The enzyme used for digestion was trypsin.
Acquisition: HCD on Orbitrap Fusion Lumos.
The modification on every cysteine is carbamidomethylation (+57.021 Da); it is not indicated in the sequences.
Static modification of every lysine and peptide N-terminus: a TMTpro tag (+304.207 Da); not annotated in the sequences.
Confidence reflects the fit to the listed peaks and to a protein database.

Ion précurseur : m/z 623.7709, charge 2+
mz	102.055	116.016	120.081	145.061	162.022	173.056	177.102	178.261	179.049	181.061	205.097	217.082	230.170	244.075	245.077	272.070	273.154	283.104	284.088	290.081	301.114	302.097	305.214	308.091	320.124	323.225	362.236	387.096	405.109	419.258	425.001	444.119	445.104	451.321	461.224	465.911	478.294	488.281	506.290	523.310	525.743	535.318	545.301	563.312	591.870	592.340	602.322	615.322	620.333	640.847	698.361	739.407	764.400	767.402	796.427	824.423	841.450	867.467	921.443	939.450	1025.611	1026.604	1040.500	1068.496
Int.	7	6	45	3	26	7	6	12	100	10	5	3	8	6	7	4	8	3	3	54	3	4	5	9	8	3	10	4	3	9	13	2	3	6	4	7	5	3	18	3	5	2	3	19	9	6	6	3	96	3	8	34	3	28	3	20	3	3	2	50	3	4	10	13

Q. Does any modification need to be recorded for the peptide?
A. No.

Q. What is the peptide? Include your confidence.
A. GGSGGFGDEC
Certainty: secure, 99%

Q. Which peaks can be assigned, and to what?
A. 179.049 y1; 620.333 b5; 290.081 y2-H2O; 939.450 b8; 120.081 immonium F; 739.407 a6; 767.402 b6; 824.423 b7; 563.312 b4; 506.290 b3; 1068.496 b9; 1040.500 a9; 362.236 b1; 419.258 b2; 308.091 y2; 320.124 internal-FGD; 102.055 immonium E; 245.077 internal-DE; 173.056 internal-GD; 177.102 internal-GF-CO; 602.322 b5-H2O; 592.340 a5; 305.214 cleaved tag; 478.294 a3; 205.097 internal-GF; 302.097 internal-GDE; 796.427 a7; 284.088 internal-GDE-H2O; 545.301 b4-H2O; 488.281 b3-H2O; 405.109 y3-H2O; 217.082 internal-DE-CO; 145.061 internal-GS; 535.318 a4; 921.443 b8-H2O

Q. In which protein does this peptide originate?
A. Basal cell adhesion molecule (Bcam, Q9R069), residues 613 to 622.